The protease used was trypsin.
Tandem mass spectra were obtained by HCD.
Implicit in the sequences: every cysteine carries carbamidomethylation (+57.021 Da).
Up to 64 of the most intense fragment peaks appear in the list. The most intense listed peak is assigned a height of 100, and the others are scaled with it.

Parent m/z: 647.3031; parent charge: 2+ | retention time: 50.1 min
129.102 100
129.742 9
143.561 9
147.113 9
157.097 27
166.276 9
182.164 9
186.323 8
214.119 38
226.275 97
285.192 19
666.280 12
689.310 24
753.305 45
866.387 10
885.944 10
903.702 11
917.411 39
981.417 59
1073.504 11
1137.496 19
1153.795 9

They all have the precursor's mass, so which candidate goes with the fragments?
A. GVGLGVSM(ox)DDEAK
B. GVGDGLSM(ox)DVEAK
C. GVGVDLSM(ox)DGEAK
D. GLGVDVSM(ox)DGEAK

C, GVGVDLSM(ox)DGEAK. Matches (b and y ions) = 4 for A, 4 for B, 8 for C and 3 for D.

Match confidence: 99%
Peak annotations: 147.113 y_1 | 666.280 y_6 | 753.305 y_7 | 866.387 y_8 | 981.417 y_9 | 1137.496 y_11 | 157.097 b_2 | 214.119 b_3 | 689.310 y_7-CH4SO | 1073.504 y_11-CH4SO | 129.102 a_2